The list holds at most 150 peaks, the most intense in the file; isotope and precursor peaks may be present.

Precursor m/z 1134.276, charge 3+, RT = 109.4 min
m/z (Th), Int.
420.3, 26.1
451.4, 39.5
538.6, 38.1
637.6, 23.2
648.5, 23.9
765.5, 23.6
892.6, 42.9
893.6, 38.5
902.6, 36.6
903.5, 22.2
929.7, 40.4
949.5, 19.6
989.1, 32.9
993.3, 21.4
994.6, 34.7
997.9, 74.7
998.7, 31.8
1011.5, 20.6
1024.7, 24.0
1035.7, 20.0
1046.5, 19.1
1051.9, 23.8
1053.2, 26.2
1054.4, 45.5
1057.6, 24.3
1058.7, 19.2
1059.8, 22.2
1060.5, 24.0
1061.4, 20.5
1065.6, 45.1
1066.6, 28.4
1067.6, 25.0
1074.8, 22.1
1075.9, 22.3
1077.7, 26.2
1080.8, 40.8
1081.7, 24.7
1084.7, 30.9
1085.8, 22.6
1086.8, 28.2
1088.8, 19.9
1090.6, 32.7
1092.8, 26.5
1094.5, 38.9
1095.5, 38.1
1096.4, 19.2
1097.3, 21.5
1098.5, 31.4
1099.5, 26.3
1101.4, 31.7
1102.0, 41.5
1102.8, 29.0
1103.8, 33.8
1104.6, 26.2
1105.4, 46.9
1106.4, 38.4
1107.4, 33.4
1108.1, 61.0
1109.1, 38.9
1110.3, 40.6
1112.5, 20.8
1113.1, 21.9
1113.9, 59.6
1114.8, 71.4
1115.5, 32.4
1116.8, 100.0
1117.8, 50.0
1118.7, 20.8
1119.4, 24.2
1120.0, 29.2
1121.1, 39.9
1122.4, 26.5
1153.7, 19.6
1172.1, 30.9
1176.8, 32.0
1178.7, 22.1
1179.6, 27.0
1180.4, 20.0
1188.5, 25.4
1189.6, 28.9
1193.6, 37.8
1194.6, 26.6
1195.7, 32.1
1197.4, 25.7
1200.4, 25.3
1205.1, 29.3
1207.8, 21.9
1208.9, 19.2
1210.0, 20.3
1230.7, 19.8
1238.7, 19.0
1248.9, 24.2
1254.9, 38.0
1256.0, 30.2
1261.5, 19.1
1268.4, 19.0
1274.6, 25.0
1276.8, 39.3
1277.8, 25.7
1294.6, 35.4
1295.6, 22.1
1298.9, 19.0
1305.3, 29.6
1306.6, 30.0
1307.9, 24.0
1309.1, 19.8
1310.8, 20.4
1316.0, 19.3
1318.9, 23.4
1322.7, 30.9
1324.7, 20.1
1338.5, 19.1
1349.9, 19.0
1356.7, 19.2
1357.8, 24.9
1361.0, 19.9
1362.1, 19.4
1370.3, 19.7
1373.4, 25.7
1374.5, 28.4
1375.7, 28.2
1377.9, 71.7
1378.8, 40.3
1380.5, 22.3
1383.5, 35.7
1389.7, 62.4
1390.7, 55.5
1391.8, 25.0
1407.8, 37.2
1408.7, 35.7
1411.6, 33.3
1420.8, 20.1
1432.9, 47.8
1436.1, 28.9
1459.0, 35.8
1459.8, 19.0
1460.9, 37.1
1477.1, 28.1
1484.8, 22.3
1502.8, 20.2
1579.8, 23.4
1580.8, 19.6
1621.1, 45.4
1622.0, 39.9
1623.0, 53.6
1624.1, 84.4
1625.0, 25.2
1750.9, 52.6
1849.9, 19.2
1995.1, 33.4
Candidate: [TMTpro]-EVDEDTTVTIPSAVYVAQLYHQVSK[TMTpro]
ID confidence: 0.99
Calculated monoisotopic mass: 3399.8059 Da | Matched intensity: 20% | Bonds covered: 17 of 24 | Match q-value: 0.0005 | Precursor neutral mass: 3399.806 Da
What each peak is:
451.4: y1+
538.6: y2+
637.6: y3+
648.5: b3+
765.5: y4+
892.6: b5+
902.6: y5+
903.5: y5+ isotope
997.9: y15++
1054.4: y16++
1065.6: y6+
1066.6: y6+ isotope
1094.5: b7+
1112.5: b18++
1178.7: y7+
1193.6: b8+
1194.6: b8+ isotope
1205.1: y19++
1294.6: b9+
1295.6: b9+ isotope
1306.6: y8+
1318.9: b21++
1377.9: y9+
1378.8: y9+ isotope
1407.8: b10+
1408.7: b10+ isotope
1477.1: y10+

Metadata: The sample material stems from Homo sapiens. Experimental condition: strain: HEK293T; material: cultured cells; extract: AHA-labelled newly synthesized proteins, streptavidin enrichment. Enzyme used for proteolysis: trypsin. The spectra come from Orbitrap Fusion Lumos, and fragmentation was by CID. Expect fragment mass errors of up to 0.5 m/z.